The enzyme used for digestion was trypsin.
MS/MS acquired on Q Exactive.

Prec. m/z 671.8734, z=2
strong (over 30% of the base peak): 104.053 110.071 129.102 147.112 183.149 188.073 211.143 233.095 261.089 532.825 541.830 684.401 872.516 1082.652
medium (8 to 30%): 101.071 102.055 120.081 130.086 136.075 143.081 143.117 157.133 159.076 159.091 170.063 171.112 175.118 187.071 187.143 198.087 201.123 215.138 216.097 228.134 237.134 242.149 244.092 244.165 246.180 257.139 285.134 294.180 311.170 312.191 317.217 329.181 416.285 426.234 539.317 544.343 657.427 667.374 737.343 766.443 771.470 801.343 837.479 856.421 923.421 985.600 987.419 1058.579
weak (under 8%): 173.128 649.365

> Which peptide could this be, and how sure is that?
MEPLTNLQVAVK
Certainty: 99%
Other possibilities: none

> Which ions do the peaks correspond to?
imm Q: 101.071
imm E: 102.055
imm M: 104.053
y1-H2O: 129.102
y1-NH3: 130.086
internal VA-CO: 143.117
y1: 147.112
internal VA: 171.112
internal PL-CO: 183.149
internal LT-CO: 187.143
internal TN-H2O: 198.087
internal PL: 211.143
internal LT: 215.138
internal TN: 216.097
internal NL: 228.134
a2: 233.095
internal LQ: 242.149
y2: 246.180
b2: 261.089
internal PLT-H2O: 294.180
internal LTN-H2O: 311.170
internal PLT: 312.191
y3: 317.217
internal LTN: 329.181
y4: 416.285
internal PLTN: 426.234
y10-H2O++: 532.825
internal PLTNL: 539.317
y10++: 541.830
y5: 544.343
y6: 657.427
internal PLTNLQ: 667.374
y7: 771.470
y8: 872.516
y9: 985.600
y10: 1082.652

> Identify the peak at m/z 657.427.
That peak, m/z 657.427, is y6: the last 6 residues (LQVAVK), charge 1+.